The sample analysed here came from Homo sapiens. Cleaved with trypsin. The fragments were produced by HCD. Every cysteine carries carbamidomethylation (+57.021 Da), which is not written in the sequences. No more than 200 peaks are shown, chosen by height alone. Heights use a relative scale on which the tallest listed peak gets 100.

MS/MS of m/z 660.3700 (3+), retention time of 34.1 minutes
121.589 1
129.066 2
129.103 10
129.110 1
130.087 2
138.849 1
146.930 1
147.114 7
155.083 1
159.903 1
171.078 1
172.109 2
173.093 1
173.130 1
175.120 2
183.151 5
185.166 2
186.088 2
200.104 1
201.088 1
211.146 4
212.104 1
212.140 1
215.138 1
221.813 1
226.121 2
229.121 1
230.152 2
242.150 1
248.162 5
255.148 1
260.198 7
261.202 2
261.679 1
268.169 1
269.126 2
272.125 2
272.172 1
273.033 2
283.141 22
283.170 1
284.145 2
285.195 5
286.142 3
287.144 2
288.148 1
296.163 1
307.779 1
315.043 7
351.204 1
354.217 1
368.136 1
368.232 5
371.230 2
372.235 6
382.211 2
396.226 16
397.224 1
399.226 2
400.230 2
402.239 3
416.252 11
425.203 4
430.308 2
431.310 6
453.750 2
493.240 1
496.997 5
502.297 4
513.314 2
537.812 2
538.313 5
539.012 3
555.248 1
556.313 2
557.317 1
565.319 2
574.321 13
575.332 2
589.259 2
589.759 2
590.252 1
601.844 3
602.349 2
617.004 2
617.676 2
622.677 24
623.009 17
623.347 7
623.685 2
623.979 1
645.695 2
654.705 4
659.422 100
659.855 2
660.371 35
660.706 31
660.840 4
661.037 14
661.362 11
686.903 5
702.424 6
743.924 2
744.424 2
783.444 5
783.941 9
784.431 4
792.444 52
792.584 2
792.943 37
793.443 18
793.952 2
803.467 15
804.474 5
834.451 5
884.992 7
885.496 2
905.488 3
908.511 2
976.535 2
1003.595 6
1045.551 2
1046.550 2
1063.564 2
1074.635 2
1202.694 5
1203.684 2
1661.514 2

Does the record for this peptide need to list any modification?
No, nothing to report.

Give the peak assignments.
y1 +K at 147.114, y2 +T at 248.162, y4 +PA at 416.252, y6 +GT at 574.321, y7 +K at 702.424, y8 +T at 803.467, y8²⁺ at 402.239, y10 +SI at 1003.595, y10²⁺ at 502.297, y11 +A at 1074.635, y11²⁺ at 537.812, y13 +GA at 1202.694, y13²⁺ at 601.844, y15²⁺ +GL at 686.903, y16²⁺ +N at 743.924, y17²⁺ +P at 792.444, y19²⁺ +GQ at 884.992, y20³⁺ +P at 622.677, b2 +LP at 211.146, b3 +G at 268.169, b4 +Q at 396.226, b9 at 834.451, b10 +A at 905.488, b11 +A at 976.535, b12 +S at 1063.564, y1-H2O at 129.103, y1-NH3 at 130.087, y2-H2O at 230.152, y4-NH3 at 399.226, y6-H2O at 556.313, y17-H2O²⁺ at 783.444, y17-NH3²⁺ at 783.941, b12-H2O at 1045.551, b12-NH3 at 1046.550, a2 at 183.151, a4 at 368.232, parent-NH3³⁺ at 654.705, parent³⁺ at 660.371, int. GA at 129.066, int. PG at 155.083, int. AT at 173.093, int. GQ at 186.088, int. GAA at 200.104, int. PN at 212.104, int. QP at 226.121, int. LGA at 242.150, int. PNG at 269.126, int. PGQ at 283.141, int. PNGL at 382.211, int. PGQ 13C at 284.145, y6-H2O 13C at 557.317, y13²⁺ 13C at 602.349, y20³⁺ 13C at 623.009, y20³⁺ 13C2 at 623.347, y20³⁺ 13C3 at 623.685, parent³⁺ 13C at 660.706, parent³⁺ 13C2 at 661.037, y16²⁺ 13C at 744.424, y17²⁺ 13C at 792.943, y17²⁺ 13C2 at 793.443, y17²⁺ 13C3 at 793.952, y8 13C at 804.474, y19²⁺ 13C at 885.496

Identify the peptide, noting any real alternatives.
{"LPGQPNGLGAASITKGTPATK": "firm"}